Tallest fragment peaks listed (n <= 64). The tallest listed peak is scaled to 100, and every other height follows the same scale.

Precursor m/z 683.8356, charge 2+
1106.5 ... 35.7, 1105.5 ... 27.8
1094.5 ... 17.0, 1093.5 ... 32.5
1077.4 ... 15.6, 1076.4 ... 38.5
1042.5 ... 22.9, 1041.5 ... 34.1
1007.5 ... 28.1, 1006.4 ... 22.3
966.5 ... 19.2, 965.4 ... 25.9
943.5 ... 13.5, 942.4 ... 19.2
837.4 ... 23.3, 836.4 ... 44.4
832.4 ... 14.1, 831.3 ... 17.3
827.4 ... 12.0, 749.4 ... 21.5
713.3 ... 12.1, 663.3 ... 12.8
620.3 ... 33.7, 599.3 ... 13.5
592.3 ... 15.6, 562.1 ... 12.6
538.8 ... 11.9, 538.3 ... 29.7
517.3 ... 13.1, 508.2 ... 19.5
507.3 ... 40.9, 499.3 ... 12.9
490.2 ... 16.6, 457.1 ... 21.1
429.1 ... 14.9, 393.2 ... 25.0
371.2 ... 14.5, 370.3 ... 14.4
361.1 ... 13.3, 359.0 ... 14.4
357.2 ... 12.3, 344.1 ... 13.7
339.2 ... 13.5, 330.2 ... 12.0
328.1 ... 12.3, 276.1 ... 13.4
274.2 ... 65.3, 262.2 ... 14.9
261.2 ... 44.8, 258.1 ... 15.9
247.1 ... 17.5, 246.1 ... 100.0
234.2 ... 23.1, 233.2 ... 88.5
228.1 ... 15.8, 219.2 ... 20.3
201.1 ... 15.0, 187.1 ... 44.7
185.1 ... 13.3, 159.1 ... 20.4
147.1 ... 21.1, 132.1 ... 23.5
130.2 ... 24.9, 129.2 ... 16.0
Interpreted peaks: 147.1 = y1+ | 393.2 = y3+ | 507.3 = y4+ | 620.3 = y5+ | 749.4 = y6+ | 836.4 = y7+ | 965.4 = y8+ | 1093.5 = y9+ | 274.2 = b2+ | 228.1 = y2-H2O+ | 490.2 = y4-NH3+ | 246.1 = a2+ or y2+ | 159.1 = immonium W | 837.4 = y7+ 13C | 966.5 = y8+ 13C | 1094.5 = y9+ 13C
Assignment: SWQESEINFVK, probability 0.99
Molecular formula: C62H91N15O20 | Theoretical neutral mass: 1365.6565 Da | Mass error: +0.1 ppm | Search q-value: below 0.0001 | Protein's organism: Trichodesmium erythraeum | Neutral mass: 1365.657 Da

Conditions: Origin (species): Trichodesmium erythraeum IMS101. Recorded for this sample: strain: IMS101. Peptides were produced with trypsin as the protease. Mass spectrometer: Orbitrap Fusion. Fragment m/z values are accurate only to about 0.5.